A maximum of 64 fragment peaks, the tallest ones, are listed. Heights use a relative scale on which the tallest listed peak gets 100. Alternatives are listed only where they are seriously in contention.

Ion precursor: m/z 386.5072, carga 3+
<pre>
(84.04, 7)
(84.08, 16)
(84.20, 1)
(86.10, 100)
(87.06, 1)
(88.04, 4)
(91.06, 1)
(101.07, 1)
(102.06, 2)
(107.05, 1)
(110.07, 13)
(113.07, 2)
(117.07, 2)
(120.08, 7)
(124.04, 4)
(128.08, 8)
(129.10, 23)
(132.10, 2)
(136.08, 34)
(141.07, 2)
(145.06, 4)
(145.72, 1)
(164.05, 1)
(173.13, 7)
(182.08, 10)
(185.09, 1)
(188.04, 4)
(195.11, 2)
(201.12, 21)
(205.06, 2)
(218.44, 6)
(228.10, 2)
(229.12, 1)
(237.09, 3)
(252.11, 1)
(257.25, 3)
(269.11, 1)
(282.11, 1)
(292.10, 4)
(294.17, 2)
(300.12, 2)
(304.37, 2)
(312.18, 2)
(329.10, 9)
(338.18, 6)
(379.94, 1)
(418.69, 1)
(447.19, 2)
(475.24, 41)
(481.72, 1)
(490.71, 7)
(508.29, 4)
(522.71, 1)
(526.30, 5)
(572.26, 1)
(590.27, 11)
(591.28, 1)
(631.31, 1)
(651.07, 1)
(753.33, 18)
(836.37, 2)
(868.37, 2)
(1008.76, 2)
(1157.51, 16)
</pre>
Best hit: LSGM(+15.99)YDHRY
Est. probability: 0.99
Modified residues: oxidation on M4
Error: +2.3 ppm
Intensity explained: 68%
Bond coverage: 7 of 8
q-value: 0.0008
From protein: Heterogeneous nuclear ribonucleoprotein F (HNRNPF, P52597)
Order not shown by the fragments: G3-M4
Explained peaks: 86.10 (imm(L/I)), 475.24 (y(3)), 136.08 (imm(Y)), 201.12 (b(2)), 753.33 (y(5)), 1157.51 (precursor), 110.07 (imm(H)), 590.27 (y(4)), 182.08 (y(1)), 490.71 (y(8)-CH4SO^2), 173.13 (a(2)), 338.18 (y(2)), 88.04 (imm(D)), 145.06 (int SG), 292.10 (int SGM(+15.99)), 836.37 (y(6)-CH4SO), 205.06 (int GM(+15.99)), 117.07 (int SG-CO), 294.17 (int HR), 522.71 (y(8)^2), 572.26 (y(4)-H2O)

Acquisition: Material from Homo sapiens was analysed. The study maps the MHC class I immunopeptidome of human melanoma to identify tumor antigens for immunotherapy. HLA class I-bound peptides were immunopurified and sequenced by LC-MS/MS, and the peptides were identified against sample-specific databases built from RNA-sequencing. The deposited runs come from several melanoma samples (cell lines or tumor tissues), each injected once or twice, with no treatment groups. The sample: extract: MHC class I immunoprecipitated peptides. Digestion: none; peptides measured without protease treatment. Instrument: orbitrap.